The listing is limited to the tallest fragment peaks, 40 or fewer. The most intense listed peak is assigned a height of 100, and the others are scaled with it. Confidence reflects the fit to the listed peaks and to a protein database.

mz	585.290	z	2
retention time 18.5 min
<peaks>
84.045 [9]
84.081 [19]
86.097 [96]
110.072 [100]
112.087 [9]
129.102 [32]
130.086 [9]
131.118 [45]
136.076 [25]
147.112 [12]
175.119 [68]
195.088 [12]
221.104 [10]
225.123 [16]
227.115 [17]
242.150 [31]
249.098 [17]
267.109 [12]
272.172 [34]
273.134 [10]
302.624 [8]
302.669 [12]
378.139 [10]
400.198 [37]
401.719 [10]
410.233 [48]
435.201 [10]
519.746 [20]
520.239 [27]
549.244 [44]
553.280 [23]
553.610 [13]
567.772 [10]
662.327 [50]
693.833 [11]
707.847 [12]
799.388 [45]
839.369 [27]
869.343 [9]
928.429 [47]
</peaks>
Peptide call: LQEHLNMER
Confidence: 0.99
Bond coverage: 6 of 8
From protein: Serine:threonine protein phosphatase 2A 65 kDa (EmuJ_001104400, A0A068YJ33)
Protein positions: 352-360
Order taken from the database: L1-Q2, M7-E8
Annotation:
<peaks>
84.045 [9] <immonium E-H2O>
84.081 [19] <?>
86.097 [96] <immonium L/I>
110.072 [100] <immonium H>
112.087 [9] <immonium R-NH3>
129.102 [32] <?>
130.086 [9] <?>
131.118 [45] <?>
136.076 [25] <?>
147.112 [12] <?>
175.119 [68] <y1>
195.088 [12] <?>
221.104 [10] <?>
225.123 [16] <b2-NH3>
227.115 [17] <?>
242.150 [31] <b2>
249.098 [17] <internal EH-H2O>
267.109 [12] <internal EH>
272.172 [34] <?>
273.134 [10] <?>
302.624 [8] <?>
302.669 [12] <?>
378.139 [10] <?>
400.198 [37] <y6++>
401.719 [10] <?>
410.233 [48] <?>
435.201 [10] <y3>
519.746 [20] <y8-H2O++>
520.239 [27] <y8-NH3++>
549.244 [44] <y4>
553.280 [23] <?>
553.610 [13] <?>
567.772 [10] <?>
662.327 [50] <y5>
693.833 [11] <?>
707.847 [12] <?>
799.388 [45] <y6>
839.369 [27] <?>
869.343 [9] <?>
928.429 [47] <y7>
</peaks>

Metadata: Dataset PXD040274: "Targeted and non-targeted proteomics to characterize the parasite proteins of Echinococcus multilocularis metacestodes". Origin (species): Echinococcus multilocularis. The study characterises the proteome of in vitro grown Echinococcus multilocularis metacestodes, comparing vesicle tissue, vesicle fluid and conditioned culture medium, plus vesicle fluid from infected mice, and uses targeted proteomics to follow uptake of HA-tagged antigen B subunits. Recorded for this sample: material: metacestode vesicle tissue; method: nanoLC C18, Q Exactive, data-dependent label-free. The digest was prepared with trypsin. The peptide ions were fragmented by HCD.